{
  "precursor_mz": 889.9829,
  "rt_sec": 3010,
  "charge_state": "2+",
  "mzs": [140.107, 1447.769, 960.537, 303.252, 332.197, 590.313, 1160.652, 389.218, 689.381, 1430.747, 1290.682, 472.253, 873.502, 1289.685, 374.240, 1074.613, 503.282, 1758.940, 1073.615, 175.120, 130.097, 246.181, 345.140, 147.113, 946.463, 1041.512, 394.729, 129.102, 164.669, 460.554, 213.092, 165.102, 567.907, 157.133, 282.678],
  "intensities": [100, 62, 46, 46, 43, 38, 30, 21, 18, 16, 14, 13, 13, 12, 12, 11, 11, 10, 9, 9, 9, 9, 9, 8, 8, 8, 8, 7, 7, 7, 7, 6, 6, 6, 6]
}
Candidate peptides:
  FK[+56.0262]GTESISK[+56.0262]VSEQVK (fairly high, 90%)
Formula: C79H131N19O27
Theoretical neutral mass: 1777.9462 Da
Mass error: +2.8 ppm
Intensity explained: 62%
Protein: Peptidyl-prolyl cis-trans isomerase FKBP3 (FKBP3, Q00688)
Residues: 72-86
Species: Homo sapiens
Observed mass: 1777.951 Da
Order taken from the database: F1-K2
Peak identities: 1447.769 y13, 960.537 y8, 332.197 b2, 590.313 y5, 1160.652 y10, 389.218 b3, 689.381 y6, 1430.747 y13-NH3, 1290.682 y11 iso1, 472.253 b4-H2O, 873.502 y7, 1289.685 y11, 374.240 y3, 1074.613 y9 iso1, 503.282 y4, 1073.615 y9, 246.181 y2, 345.140 int. SEQ, 147.113 y1, 129.102 y1-H2O

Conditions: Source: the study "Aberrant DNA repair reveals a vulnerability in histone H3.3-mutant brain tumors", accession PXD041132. The sample material stems from Homo sapiens. Recorded for this sample: run type: blank. The digest was prepared with trypsin. Fragmentation: HCD; instrument: Q Exactive HF.